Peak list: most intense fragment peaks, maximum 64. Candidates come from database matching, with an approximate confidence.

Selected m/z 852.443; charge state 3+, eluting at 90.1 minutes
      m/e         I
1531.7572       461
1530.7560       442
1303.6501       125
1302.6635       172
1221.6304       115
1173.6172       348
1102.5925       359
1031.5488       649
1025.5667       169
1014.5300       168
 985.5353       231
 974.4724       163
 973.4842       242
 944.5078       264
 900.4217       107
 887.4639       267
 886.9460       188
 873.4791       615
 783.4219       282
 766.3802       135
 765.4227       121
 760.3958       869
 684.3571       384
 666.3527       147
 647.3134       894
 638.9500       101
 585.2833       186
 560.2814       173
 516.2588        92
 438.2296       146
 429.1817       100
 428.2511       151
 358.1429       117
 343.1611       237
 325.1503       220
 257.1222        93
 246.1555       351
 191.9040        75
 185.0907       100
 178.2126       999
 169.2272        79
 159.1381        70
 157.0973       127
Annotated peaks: 246.1555 (y(2)+ +AR); 560.2814 (y(5)+ +QAD); 647.3134 (y(6)+ +S); 760.3958 (y(7)+ +L); 873.4791 (y(8)+ +I); 944.5078 (y(9)+ +A); 1031.5488 (y(10)+ +S); 1102.5925 (y(11)+ +A); 1173.6172 (y(12)+ +A); 1302.6635 (y(13)+ +E); 1530.7560 (y(15)+ +PM); 886.9460 (y(16)++ +K[GG]); 185.0907 (b(2)+ +SP); 343.1611 (b(4)+ +AS); 585.2833 (b(6)+ +IE); 684.3571 (b(7)+ +V); 783.4219 (b(8)+ +V); 1025.5667 (b(9)+ +K[GG]); 1014.5300 (y(10)-NH3+); 325.1503 (b(4)-H2O+); 438.2296 (b(5)-H2O+); 666.3527 (b(7)-H2O+); 765.4227 (b(8)-H2O+); 157.0973 (a(2)+); 358.1429 (int(PME)); 429.1817 (int(PMEA)); 1531.7572 (y(15)+ isotope)
Suggested sequence: SPASIEVVK[GG]PMEAASAILSQADAR
Certainty: very high
Close rivals: n/a
Monoisotopic mass: 2554.3061 Da | Matched intensity: 73% | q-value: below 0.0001 | Protein match: Guanine nucleotide-binding protein-like 3 (GNL3, Q9BVP2) | Location: 324-347 | Measured neutral mass: 2554.307 Da | Order not fixed by the main ion series: S1-P2, A3-S4, I5-E6, P10-M11, Q20-D22, A23-R24

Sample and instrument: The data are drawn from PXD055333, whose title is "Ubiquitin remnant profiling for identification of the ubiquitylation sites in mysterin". Biological source: Homo sapiens. Recorded for this sample: strain: HEK293T; material: cells; genotype: mysterin RZ finger mutant (H4509A) overexpression; extract: K-ε-GG ubiquitin remnant peptide enrichment. Enzyme used for proteolysis: trypsin. The peptide ions were fragmented by HCD; the mass spectrometer was Orbitrap Fusion Lumos.